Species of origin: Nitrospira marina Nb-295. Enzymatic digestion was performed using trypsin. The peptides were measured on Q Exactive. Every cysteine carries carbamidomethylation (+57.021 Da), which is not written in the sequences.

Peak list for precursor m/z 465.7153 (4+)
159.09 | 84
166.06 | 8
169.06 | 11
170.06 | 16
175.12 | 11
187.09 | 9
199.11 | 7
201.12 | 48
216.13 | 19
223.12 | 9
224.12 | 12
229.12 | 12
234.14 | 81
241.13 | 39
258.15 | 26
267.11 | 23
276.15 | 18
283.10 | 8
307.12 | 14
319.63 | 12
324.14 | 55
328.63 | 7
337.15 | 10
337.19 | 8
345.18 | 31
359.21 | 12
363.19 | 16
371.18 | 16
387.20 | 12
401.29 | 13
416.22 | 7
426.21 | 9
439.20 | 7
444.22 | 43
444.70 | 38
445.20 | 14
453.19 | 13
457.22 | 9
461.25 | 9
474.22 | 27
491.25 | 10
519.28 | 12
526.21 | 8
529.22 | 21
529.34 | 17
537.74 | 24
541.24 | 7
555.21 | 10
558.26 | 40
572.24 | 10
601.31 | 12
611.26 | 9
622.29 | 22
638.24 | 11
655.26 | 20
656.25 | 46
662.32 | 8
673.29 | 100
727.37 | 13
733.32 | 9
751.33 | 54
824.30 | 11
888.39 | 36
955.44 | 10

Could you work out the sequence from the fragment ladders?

Precursor at m/z 465.7153 and 4+, hence neutral mass 1858.832 Da.

Stepping through the y ions from the C-terminus, beginning from water plus a proton (19.018):
y2 234.14: +215.12 = maybe K + S; order not shown
y3 363.19: +129.05 = E
y4 491.25: +128.06 = Q
y5 622.29: +131.04 = M
y6 751.33: +129.04 = E
y7 888.39: +137.06 = H
From the last y ion up to MH+: 971.45 = a gap of unknown composition

b fragments, read from the N-terminus, starting with one proton (1.007):
b2 258.15: +257.14 = maybe E + K, or R + T; order not shown
b3 387.20: +129.05 = E
b4 444.22: +57.02 = G
b5 558.26: +114.04 = N
b6 673.29: +115.03 = D

From b 673.29, y 888.39 and the neutral mass: 299.17 = maybe L/I + W; order not shown

Putting the steps together: {257.14}EGND{299.17}HEMQE{215.12}. This is not a full sequence.

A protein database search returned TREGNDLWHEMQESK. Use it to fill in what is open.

Gap 257.14 -> TR (257.149)
Gap 299.17 -> LW (299.163)
Gap 215.12 -> SK (215.127)
The whole peptide comes to 1858.827 Da, against 1858.832 measured.

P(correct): 0.99
Labelled peaks:
159.09  W immonium
201.12  internal DL-CO
216.13  y2-H2O
229.12  internal DL
234.14  y2
241.13  b2-NH3
258.15  b2
267.11  internal HE
324.14  internal WH
328.63  b6-NH3^2+
337.15  b6^2+
345.18  y3-H2O
363.19  y3
387.20  b3
416.22  a4
426.21  b4-H2O
444.22  b4
444.70  y7^2+
453.19  internal WHE
457.22  internal REGN
474.22  y4-NH3
491.25  y4
526.21  internal HEMQ
529.22  y8-NH3^2+
537.74  y8^2+
541.24  b5-NH3
558.26  b5
611.26  b10-NH3^2+
622.29  y5
673.29  b6
733.32  y6-H2O
751.33  y6
888.39  y7